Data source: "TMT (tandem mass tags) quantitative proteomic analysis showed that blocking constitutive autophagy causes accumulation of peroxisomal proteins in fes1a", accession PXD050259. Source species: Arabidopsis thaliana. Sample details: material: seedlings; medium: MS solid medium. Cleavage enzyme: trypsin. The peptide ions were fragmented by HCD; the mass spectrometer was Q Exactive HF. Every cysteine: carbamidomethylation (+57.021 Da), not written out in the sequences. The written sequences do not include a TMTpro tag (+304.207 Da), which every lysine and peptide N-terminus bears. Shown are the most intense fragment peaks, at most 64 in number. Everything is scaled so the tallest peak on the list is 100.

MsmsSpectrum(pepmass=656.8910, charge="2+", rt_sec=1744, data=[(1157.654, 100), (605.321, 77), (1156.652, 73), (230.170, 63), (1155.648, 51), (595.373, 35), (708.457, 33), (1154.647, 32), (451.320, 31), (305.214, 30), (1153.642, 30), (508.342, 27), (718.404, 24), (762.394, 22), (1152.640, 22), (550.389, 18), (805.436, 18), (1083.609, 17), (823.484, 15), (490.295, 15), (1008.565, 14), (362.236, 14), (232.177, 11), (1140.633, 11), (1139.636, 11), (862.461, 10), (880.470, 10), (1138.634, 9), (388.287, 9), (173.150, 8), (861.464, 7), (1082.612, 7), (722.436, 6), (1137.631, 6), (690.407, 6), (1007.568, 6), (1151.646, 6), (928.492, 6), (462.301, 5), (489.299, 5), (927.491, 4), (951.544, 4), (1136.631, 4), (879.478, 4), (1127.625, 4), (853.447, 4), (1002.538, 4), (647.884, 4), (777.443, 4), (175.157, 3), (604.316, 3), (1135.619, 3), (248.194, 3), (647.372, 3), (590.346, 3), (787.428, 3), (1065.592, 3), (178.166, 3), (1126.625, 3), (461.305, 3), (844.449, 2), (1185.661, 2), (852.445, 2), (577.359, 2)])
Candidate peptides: {"GQDLSGK": "secure"}
PTMs: only the fixed ones; Monoisotopic mass: 1311.7644 Da; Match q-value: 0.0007; Neutral mass: 1311.767 Da; Order taken from the database: none
Assignments:
305.214  tag ion
362.236  b_1
451.320  y_1
462.301  a_2
490.295  b_2
508.342  y_2
577.359  y_3-H2O
595.373  y_3
605.321  b_3
647.884  p-H2O++
690.407  a_4
708.457  y_4
718.404  b_4
777.443  a_5
787.428  b_5-H2O
805.436  b_5
823.484  y_5
844.449  b_6-H2O
862.461  b_6
951.544  y_6